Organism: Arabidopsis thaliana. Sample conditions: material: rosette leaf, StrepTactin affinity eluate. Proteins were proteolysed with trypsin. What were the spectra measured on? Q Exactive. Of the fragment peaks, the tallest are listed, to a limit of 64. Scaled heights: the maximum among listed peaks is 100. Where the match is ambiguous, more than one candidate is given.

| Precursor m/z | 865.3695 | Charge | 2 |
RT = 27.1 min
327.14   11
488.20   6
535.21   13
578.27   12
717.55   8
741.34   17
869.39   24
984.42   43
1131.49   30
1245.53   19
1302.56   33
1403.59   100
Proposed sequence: YYTGNFDQYC[Carbamidomethyl]QTR[Methyl] [85%] / something unlisted [15%]
Modifications: carbamidomethylation on C10 and methylation on R13; Elemental formula: C76H104N20O25S; Monoisotopic mass: 1728.7202 Da; Explained intensity: 91%; Bond coverage: 8 of 12; Protein match: ABC transporter F family member 1 (ABCF1, Q9FJH6); Position in protein: 289-301; Taxon: Arabidopsis thaliana; Order taken from the database: C10-R13
Assignments:
327.14   11 = b2
488.20   6 = ?
535.21   13 = ?
578.27   12 = y4
717.55   8 = ?
741.34   17 = y5
869.39   24 = y6
984.42   43 = y7
1131.49   30 = y8
1245.53   19 = y9
1302.56   33 = y10
1403.59   100 = y11